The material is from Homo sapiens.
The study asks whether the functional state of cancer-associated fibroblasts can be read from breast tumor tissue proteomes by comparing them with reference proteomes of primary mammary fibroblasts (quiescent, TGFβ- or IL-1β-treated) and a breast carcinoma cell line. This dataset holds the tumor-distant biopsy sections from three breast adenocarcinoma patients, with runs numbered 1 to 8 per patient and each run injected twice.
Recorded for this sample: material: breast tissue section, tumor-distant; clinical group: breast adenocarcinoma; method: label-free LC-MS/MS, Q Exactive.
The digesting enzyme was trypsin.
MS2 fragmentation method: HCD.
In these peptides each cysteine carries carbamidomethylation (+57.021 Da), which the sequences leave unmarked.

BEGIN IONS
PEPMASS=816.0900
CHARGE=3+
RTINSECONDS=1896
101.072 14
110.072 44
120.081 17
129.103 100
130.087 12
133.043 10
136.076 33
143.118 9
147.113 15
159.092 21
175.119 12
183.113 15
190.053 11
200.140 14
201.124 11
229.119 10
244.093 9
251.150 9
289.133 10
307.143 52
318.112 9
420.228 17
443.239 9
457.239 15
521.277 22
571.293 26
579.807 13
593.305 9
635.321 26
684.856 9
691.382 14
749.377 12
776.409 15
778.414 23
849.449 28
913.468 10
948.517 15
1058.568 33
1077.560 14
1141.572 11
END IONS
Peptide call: KAYWQVHLDQVEVASGLTLCK as its M+1 isotope
P(correct): 90%
PTMs: only the fixed ones
Calculated mass: 2444.2522 Da
Share of listed intensity explained: 86%
Cleavages seen: 14 of 20
Taxon: Homo sapiens
Order not fixed by the main ion series: K1-A2, Y3-V6, L8-D9, G16-L17
Fragment annotation: 147.113: y1, 307.143: y2, 420.228: y3, 521.277: y4, 691.382: y6, 778.414: y7, 849.449: y8, 948.517: y9, 1077.560: y10, 200.140: b2, 776.409: b6, 913.468: b7, 457.239: b7^2, 1141.572: b9, 571.293: b9^2, 635.321: b10^2, 684.856: b11^2, 749.377: b12^2, 129.103: y1-18, 130.087: y1-17, 289.133: y2-18, 579.807: y11-18^2, 183.113: b2-17, 201.124: int(LD-28), 229.119: int(LD), 244.093: int(DQ), 251.150: int(HL), 101.072: immonium Q, 110.072: immonium H, 133.043: immonium C(cam), 136.076: immonium Y, 159.092: immonium W